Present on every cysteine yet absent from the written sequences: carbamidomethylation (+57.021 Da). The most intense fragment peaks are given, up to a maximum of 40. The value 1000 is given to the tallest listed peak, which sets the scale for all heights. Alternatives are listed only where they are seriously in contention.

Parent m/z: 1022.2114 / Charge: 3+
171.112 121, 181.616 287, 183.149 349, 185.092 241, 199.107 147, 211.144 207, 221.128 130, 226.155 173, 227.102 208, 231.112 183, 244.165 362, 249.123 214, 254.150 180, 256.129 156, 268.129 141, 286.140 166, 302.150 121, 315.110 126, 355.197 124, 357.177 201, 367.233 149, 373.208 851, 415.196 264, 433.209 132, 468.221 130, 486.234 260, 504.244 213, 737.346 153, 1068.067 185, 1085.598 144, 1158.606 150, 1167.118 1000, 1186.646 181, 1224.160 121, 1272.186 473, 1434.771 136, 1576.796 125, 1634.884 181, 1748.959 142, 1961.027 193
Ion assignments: 373.21 (y3) | 737.35 (y6) | 1434.77 (y12) | 1634.88 (y14) | 1068.07 (y18(2+)) | 1167.12 (y20(2+)) | 1272.19 (y22(2+)) | 249.12 (b2) | 355.20 (y3-H2O) | 1158.61 (y20-NH3(2+)) | 231.11 (b2-H2O) | 433.21 (b4-H2O) | 504.24 (b5-H2O) | 221.13 (a2) | 171.11 (int(PT-CO)) | 183.15 (int(PI-CO)) | 199.11 (int(PT)) | 211.14 (int(PI)) | 227.10 (int(PE))
Putative IDs:
  FTTTAPIPTLCNISLMARILINSYPEK (good)
Precursor error: -0.4 ppm | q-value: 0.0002 | Source protein: Lethal (3) 80Fj, isoform A (l(3)80Fj, Q7PLL6) | Taxon: Drosophila melanogaster | Neutral mass: 3063.612 Da | Order taken from the database: F1-T2, T3-A5, P6-I7, P8-T9, L10-I13, S14-L15, M16-I21, N22-Y24, P25-K27

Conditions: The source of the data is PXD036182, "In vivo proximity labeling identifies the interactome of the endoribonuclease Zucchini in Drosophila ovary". Source organism: Drosophila melanogaster. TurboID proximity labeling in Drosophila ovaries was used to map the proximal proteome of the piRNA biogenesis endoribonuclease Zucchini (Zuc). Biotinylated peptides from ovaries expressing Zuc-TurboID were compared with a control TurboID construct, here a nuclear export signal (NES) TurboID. Recorded for this sample: material: ovary; extract: streptavidin-enriched biotinylated peptides. Protein cleavage by trypsin. Instrument: Orbitrap Eclipse; fragmentation: HCD.